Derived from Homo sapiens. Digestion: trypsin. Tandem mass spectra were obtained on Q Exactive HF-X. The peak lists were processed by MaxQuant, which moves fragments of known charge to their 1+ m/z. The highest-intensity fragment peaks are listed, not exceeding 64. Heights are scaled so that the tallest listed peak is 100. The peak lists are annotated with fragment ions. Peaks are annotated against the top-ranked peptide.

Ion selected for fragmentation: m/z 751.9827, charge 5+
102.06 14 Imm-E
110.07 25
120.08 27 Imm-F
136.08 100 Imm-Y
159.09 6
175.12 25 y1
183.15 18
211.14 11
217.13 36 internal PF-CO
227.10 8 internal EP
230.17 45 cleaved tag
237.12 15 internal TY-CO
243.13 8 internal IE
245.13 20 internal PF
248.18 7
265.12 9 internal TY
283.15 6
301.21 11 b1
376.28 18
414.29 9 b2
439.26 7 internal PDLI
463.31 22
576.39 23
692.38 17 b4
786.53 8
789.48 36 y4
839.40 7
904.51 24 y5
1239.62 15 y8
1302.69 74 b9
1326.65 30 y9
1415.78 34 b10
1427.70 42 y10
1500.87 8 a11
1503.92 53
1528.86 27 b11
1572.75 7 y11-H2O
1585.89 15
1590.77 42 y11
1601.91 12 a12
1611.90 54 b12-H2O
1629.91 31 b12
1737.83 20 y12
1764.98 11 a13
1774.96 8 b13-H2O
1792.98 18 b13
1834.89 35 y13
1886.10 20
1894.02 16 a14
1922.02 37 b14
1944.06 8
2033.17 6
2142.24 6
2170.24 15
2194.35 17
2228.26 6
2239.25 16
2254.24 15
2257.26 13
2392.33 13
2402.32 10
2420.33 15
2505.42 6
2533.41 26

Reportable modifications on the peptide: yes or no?
Yes, modified as follows: a TMT 6/10/11-plex tag on the N-terminus and a TMT 6/10/11-plex tag on K24.

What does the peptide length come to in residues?
27 residues long.

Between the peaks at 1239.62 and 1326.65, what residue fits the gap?
With a residue mass of 87.03, serine (S) matches the gap of 87.03.

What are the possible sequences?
{"[+229.1629]-AIYDIERPDLITYEPFYTSGYDDK[+229.1629]QER": 0.99}

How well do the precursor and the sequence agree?
We calculate m/z 751.9827, so the error is 0.0 ppm.